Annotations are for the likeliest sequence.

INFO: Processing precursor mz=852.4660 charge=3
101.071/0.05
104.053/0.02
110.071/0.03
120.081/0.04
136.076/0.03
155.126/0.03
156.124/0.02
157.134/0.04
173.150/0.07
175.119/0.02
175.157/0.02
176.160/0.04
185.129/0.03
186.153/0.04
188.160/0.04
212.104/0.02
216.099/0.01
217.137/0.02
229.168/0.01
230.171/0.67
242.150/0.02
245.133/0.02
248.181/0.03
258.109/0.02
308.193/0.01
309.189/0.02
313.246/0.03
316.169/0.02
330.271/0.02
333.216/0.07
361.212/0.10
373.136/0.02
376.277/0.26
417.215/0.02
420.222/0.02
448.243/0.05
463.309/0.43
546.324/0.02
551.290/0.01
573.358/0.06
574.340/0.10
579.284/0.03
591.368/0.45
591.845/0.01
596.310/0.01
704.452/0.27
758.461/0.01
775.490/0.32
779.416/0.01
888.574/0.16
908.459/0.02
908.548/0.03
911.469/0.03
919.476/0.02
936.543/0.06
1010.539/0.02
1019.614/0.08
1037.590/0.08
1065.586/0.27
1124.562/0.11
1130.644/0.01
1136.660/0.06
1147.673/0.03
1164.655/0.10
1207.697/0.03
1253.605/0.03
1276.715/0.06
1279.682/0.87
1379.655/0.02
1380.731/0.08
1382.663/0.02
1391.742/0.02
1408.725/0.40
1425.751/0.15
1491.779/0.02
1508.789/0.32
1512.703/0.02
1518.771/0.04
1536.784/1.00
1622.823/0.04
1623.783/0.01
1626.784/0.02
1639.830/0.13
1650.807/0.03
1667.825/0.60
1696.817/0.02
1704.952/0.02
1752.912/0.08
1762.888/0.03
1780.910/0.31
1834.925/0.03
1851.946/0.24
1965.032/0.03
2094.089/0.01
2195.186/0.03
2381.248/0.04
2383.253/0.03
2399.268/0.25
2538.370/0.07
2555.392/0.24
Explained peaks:
376.277  y1
463.309  y2
591.368  y3
704.452  y4
775.490  y5
888.574  y6
1019.614  y7
1147.673  y8
574.340  y8^2
1276.715  y9
1391.742  y10
2195.186  y15
361.212  b1
448.243  b2
579.284  b3
936.543  b4
1065.586  b5
1164.655  b6
1279.682  b7
1408.725  b8
1536.784  b9
1667.825  b10
1780.910  b11
1851.946  b12
1965.032  b13
573.358  y3-18
758.461  y5-17
1130.644  y8-17
1518.771  b9-18
1650.807  b10-17
1762.888  b11-18
1834.925  b12-17
333.216  a1
551.290  a3
908.548  a4
1037.590  a5
1136.660  a6
1380.731  a8
1508.789  a9
1639.830  a10
1752.912  a11
2555.392  precursor
157.134  internal-LA-28
185.129  internal-LA
216.099  internal-QS
217.137  internal-ML-28
242.150  internal-IQ
245.133  internal-ML
258.109  internal-EQ
316.169  internal-MLA
373.136  internal-DEQ
101.071  immonium Q
104.053  immonium M
230.171  intact tag
Best match: [TMT6plex]-MSMK[TMT6plex]EVDEQMLAIQSK[TMT6plex]
ID confidence: secure
Other possibilities: none in contention
Theoretical neutral mass: 2554.3777 Da
Bond coverage: 15 of 15

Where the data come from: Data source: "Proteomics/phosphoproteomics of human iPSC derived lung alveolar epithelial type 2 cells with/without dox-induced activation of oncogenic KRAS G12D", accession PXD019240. Species sampled: Homo sapiens. Recorded for this sample: strain: iPSC line with NKX2-1 GFP and SFTPC tdTomato reporters; material: iPSC-derived alveolar epithelial type 2 cells; genotype: doxycycline-inducible KRAS G12D in AAVS1; extract: whole proteome; tmt mix: doxycycline vs vehicle. Digest: trypsin. Analysis was carried out on Q Exactive HF-X. Processing: isotope clusters collapsed and converted to charge 1; other peaks left as measured.